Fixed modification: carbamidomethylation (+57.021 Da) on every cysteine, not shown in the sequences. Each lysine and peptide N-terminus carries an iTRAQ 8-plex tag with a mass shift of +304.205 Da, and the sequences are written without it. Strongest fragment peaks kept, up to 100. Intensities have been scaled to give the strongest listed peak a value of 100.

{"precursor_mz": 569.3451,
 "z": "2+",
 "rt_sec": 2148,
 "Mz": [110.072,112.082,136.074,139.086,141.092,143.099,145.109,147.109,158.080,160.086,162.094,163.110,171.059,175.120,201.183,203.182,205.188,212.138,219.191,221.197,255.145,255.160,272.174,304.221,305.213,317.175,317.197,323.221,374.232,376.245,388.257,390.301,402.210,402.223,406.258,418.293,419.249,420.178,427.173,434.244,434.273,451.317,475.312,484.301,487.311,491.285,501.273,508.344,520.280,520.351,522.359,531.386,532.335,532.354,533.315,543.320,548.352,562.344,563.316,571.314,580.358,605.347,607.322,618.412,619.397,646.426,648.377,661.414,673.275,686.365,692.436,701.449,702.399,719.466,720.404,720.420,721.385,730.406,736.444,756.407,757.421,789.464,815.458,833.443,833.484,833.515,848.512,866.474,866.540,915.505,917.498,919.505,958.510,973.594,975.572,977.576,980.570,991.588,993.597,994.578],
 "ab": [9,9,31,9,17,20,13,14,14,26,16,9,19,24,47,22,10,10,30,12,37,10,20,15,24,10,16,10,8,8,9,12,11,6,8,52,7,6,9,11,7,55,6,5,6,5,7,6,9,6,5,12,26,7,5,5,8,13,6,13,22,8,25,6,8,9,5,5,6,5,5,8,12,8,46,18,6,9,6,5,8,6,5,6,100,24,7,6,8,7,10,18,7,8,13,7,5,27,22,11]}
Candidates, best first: {"LLSTFPR": "99%"}
Matched intensity: 23%; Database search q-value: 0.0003; Source protein: FAS-associated factor 1 (Faf1, P54731); Protein positions: 614-620; Residues the ladder does not order: none
Marked peaks: 175.120 -> y1; 255.145 -> y2-NH3; 272.174 -> y2; 305.213 -> intact tag; 390.301 -> a1; 402.210 -> y3-NH3; 418.293 -> b1; 520.280 -> y4; 531.386 -> b2; 607.322 -> y5; 618.412 -> b3; 701.449 -> b4-H2O; 702.399 -> y6-H2O; 719.466 -> b4; 720.404 -> y6; 848.512 -> b5-H2O; 866.540 -> b5

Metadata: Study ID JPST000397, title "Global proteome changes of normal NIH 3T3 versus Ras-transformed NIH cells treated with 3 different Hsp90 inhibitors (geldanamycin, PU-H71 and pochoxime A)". The biological source of the sample is Mus musculus. The sample: material: cultured fibroblast cells; time: 24 h treatment; medium: DMEM with 10% fetal bovine serum; mixed in run: normal NIH-3T3 and Ras-transformed NIH-3T3 cells treated with vehicle (DMSO), geldanamycin, PU-H71 or pochoxime A. The peptides come from proteins digested with trypsin. The instrument was TripleTOF 5600.